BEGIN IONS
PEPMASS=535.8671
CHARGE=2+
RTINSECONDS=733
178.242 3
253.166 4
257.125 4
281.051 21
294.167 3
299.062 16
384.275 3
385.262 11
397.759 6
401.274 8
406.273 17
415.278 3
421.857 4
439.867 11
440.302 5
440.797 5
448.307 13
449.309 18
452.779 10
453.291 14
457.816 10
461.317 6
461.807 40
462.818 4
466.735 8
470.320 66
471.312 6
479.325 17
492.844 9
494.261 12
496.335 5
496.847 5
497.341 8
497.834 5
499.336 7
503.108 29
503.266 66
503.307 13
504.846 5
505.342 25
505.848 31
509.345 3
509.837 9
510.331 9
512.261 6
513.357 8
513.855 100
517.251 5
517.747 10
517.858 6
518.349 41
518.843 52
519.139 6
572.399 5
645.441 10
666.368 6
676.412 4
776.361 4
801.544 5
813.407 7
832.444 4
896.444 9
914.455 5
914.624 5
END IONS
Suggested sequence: RLRKTRKL
Confidence: 0.50
Alternative assignments: RITKRLRK - 0.45
More than one sequence is compatible with the scan.
Peak assignments, taking the likeliest candidate:
- 470.320: b7++
- 461.807: b7-NH3++
- 406.273: b6++
- 645.441: y5
- 457.816: y7++
- 401.274: y6++
- 499.336: y4-H2O
- 397.759: b6-NH3++
- 461.317: b7-H2O++
- 914.624: y7
- 801.544: y6
- 253.166: b2-NH3

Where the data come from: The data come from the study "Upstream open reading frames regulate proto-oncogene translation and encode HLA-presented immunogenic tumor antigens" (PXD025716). Organism(s): Homo sapiens. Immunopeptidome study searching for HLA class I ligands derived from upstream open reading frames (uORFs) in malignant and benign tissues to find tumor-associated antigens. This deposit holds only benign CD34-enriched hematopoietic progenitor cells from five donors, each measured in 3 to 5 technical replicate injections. Experimental condition: material: CD34-enriched hematopoietic progenitor cells from mobilized blood; clinical group: benign (no hematological malignancy); extract: HLA class I peptides (W6/32 immunoaffinity); method: nano-LC-MS/MS, Orbitrap Fusion Lumos, CID, positive. Protease digestion: not performed. Fragmentation used: CID.